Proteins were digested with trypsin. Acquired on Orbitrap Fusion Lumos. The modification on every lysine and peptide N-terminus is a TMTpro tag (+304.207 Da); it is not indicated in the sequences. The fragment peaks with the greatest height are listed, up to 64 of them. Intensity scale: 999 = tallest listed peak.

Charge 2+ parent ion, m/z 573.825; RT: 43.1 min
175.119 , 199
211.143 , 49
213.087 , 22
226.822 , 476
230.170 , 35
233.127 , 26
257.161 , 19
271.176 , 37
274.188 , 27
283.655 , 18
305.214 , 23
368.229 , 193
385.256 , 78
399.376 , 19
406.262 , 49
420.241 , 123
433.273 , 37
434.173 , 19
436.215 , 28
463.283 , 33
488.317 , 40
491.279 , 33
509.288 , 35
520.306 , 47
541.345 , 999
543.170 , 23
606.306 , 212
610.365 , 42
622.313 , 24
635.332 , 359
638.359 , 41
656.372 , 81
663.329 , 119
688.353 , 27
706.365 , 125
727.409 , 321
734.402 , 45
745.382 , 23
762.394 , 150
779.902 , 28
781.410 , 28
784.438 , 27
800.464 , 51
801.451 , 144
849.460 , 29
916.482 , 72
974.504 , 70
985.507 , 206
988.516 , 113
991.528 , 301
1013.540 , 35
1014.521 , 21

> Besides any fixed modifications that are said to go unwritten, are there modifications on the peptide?
Yes. Modification entry: deamidation on N3.

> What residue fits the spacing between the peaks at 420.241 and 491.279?
For a gap of 71.038, the match is alanine (A), with residue mass 71.037.

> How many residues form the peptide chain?
8 residues.

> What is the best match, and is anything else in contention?
1. DAN(deam)GVPLR | 99%

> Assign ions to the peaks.
y1 = 175.12, int PL = 211.14, y5(2+) = 271.18, cleaved tag = 305.21, y3-NH3 = 368.23, y3 = 385.26, b1 = 420.24, a2 = 463.28, b2 = 491.28, y5 = 541.35, b3 = 606.31, a4 = 635.33, y6 = 656.37, b4 = 663.33, y7 = 727.41, a5 = 734.40, b5 = 762.39